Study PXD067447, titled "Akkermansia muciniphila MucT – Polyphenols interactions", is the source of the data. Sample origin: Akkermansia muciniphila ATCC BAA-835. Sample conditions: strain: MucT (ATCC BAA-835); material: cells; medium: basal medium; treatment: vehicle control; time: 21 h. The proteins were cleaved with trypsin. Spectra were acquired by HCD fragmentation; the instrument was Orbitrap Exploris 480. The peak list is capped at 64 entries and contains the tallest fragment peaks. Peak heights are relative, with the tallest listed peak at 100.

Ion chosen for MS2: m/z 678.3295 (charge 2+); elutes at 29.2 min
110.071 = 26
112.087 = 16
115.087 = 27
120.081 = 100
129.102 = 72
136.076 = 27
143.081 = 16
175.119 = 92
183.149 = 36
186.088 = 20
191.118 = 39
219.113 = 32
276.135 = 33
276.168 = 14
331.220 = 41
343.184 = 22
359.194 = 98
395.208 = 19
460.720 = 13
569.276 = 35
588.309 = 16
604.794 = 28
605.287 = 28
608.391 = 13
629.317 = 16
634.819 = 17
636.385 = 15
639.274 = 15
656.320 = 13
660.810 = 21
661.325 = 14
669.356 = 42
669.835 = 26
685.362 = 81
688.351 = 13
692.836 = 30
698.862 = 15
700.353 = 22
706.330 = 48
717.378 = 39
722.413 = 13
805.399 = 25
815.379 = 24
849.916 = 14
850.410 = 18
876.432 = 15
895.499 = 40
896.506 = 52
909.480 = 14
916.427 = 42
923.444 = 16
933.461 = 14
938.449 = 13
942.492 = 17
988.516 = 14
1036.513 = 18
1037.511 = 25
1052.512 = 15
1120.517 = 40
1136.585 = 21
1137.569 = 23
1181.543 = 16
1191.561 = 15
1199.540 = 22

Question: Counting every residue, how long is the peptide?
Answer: The peptide has 11 residues.

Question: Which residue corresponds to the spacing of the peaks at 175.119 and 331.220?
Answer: The step is 156.101; arginine (R) has residue mass 156.101 and matches it.

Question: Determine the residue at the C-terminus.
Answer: Arginine, i.e. R.

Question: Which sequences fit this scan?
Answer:
1. FAGFTDAWERR, very high

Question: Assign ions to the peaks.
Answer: 175.119 = y1, 331.220 = y2, 717.378 = y5, 359.194 = y5++, 933.461 = y7, 569.276 = y9++, 604.794 = y10++, 219.113 = b2, 276.135 = b3, 639.274 = b6, 1181.543 = b10, 629.317 = y4-NH3, 700.353 = y5-NH3, 815.379 = y6-NH3, 916.427 = y7-NH3, 1120.517 = y9-NH3, 1191.561 = y10-NH3, 191.118 = a2, 112.087 = imm. R-NH3, 120.081 = imm. F
Probable co-eluting peptide: KGFEPQYSVVPIPGTSPAR [z=3] - 588.309 = y6, 685.362 = y7, 850.410 = b7, 895.499 = y9, 1036.513 = b9